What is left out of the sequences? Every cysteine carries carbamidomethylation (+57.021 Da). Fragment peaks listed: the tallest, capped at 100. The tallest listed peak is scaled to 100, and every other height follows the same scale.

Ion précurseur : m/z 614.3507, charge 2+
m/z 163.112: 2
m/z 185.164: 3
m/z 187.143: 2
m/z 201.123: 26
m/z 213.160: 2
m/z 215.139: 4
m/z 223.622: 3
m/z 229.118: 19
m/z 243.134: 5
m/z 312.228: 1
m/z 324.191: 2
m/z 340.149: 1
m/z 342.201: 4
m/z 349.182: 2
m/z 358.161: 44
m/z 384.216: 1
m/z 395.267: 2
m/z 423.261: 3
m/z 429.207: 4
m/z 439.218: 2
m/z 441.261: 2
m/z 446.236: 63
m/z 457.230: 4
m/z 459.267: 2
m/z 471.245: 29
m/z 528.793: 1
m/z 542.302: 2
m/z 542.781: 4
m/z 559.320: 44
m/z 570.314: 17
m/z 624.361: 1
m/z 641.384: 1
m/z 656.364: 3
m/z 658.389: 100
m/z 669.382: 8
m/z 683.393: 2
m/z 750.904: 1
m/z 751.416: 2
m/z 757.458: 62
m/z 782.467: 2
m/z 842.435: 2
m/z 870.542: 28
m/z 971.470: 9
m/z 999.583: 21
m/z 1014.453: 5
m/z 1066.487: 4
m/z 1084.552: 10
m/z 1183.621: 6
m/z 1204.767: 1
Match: DIELVVLPSSR
Estimated confidence: near certain, 99%
Alternatives: nothing close
Modified residues: none
Molecular formula: C54H94N14O18
Matched intensity: 87%
Source protein: Prolyl tripeptidyl peptidase (ptpA2, A0A0D8FVB9)
Species: Ferrimicrobium acidiphilum
Measured neutral mass: 1226.687 Da
Peaks accounted for:
185.164  int. LV-CO
201.123  a2
213.160  int. LV
215.139  int. IE-CO
229.118  b2
243.134  int. IE
312.228  int. LVV
324.191  int. ELV-H2O
340.149  b3-H2O
342.201  int. ELV
349.182  y3
358.161  b3
429.207  y4-NH3
446.236  y4
471.245  b4
559.320  y5
570.314  b5
641.384  a6
658.389  y6
669.382  b6
757.458  y7
782.467  b7
870.542  y8
999.583  y9

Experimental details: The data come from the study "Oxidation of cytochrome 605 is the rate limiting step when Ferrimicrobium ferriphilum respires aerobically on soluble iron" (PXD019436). The sample material stems from Ferrimicrobium acidiphilum DSM 19497. Experimental condition: strain: DSM 19497; material: cells. The proteins were cleaved with trypsin. Data were collected with HCD fragmentation on Orbitrap Fusion.